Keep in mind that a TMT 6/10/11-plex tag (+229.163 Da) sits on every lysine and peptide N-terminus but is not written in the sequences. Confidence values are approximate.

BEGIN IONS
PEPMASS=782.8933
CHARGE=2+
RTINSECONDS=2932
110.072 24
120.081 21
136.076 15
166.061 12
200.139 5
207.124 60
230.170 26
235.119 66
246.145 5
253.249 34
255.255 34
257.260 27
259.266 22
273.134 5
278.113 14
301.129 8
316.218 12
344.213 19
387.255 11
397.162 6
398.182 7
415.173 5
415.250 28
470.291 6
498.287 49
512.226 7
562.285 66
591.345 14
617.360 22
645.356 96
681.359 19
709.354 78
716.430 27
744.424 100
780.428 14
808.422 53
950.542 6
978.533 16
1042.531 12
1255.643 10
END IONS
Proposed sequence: NAM[Oxidation]FVPHYNLN - 0.99
Modifications: oxidation on M3; Chemical formula: C68[13C]4H106N17[15N]O19S; Precursor mass error: +0.9 ppm; Explained intensity: 65%; Cleavages seen: 7 of 10; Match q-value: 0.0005; Specificity: one end was not made by the enzyme; Order taken from the database: P6-H7, Y8-N9, L10-N11
Peak annotations:
| m/z | ion |
|---|---|
| 110.072 | imm(H) |
| 120.081 | imm(F) |
| 136.076 | imm(Y) |
| 230.170 | intact tag |
| 246.145 | y2 |
| 316.218 | a1 |
| 344.213 | b1 |
| 387.255 | a2 |
| 398.182 | internal-PHY |
| 415.173 | internal-HYN |
| 415.250 | b2 |
| 498.287 | b3-64 |
| 512.226 | internal-PHYN |
| 562.285 | b3 |
| 645.356 | b4-64 |
| 681.359 | a4 |
| 709.354 | b4 |
| 744.424 | b5-64 |
| 780.428 | a5 |
| 808.422 | b5 |
| 978.533 | b7-64 |
| 1042.531 | b7 |
| 1255.643 | b9-64 |

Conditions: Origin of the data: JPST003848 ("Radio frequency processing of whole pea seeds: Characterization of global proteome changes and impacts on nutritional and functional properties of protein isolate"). Sample origin: Lathyrus oleraceus subsp. oleraceus. The sample: material: seed protein isolate. Peptides were generated by digestion with trypsin. The mass spectrometer was Q Exactive.